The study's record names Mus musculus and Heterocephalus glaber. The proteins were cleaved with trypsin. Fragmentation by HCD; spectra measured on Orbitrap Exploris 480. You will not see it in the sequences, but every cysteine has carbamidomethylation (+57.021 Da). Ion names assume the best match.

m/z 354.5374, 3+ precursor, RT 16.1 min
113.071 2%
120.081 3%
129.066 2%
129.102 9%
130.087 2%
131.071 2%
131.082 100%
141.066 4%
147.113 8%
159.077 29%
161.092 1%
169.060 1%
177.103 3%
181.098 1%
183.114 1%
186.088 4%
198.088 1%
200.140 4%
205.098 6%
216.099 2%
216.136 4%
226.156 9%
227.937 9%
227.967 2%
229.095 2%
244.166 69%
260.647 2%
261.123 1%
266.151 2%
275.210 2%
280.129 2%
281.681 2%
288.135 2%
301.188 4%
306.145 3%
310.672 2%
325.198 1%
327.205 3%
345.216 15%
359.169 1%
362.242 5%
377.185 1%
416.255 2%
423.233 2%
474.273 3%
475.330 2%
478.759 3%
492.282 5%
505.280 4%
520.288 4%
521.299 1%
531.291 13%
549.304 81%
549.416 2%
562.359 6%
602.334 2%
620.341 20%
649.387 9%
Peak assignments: 147.113 (y1) | 275.210 (y2) | 362.242 (y3) | 475.330 (y4) | 562.359 (y5) | 281.681 (y5²⁺) | 649.387 (y6) | 325.198 (y6²⁺) | 186.088 (b2) | 129.102 (y1-H2O) | 130.087 (y1-NH3) | 345.216 (y3-NH3) | 169.060 (b2-NH3)
Peptide call: ANNLSSLSKK
Assignment confidence: 90%
Monoisotopic mass: 1060.5877 Da
Bonds covered: 7 of 9
Neutral mass: 1060.590 Da
Order not fixed by the main ion series: A1-N2, N3-L4
Probably co-isolated: SAGFTPK (2+), giving 159.077 (b2) | 216.099 (b3) | 244.166 (y2) | 492.282 (y4) | 549.304 (y5) | 620.341 (y6)